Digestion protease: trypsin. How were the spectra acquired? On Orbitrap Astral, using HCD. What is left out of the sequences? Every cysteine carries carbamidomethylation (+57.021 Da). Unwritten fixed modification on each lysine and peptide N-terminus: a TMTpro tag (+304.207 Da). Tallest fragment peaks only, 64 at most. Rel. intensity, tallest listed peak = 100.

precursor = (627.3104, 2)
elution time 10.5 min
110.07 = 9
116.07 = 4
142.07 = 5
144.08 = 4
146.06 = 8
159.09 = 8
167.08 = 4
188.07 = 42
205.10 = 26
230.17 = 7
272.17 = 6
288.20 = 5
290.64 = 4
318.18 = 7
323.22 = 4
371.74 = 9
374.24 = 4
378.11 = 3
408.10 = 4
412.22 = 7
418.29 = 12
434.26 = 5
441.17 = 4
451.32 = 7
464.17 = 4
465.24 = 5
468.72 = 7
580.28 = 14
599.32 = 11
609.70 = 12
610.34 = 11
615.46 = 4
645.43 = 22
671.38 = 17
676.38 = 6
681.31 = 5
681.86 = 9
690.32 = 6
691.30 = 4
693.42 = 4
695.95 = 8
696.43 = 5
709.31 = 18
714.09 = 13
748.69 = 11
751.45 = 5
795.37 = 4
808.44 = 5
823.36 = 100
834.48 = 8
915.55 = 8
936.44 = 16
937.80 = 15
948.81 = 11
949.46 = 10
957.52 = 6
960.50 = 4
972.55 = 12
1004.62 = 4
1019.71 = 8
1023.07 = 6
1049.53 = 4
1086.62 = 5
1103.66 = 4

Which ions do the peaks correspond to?
823.36 b4
205.10 y1
709.31 b3
936.44 b5
580.28 b2
159.09 Imm-W
318.18 y2
465.24 b1
681.31 a3
1049.53 b6
691.30 b3-H2O
795.37 a4

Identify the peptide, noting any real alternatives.
- CDENILW | high

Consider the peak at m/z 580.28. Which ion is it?
You are looking at b2 at m/z 580.28, which corresponds to the first 2 residues (CD), charge 1+.

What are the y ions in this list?
y1 and y2.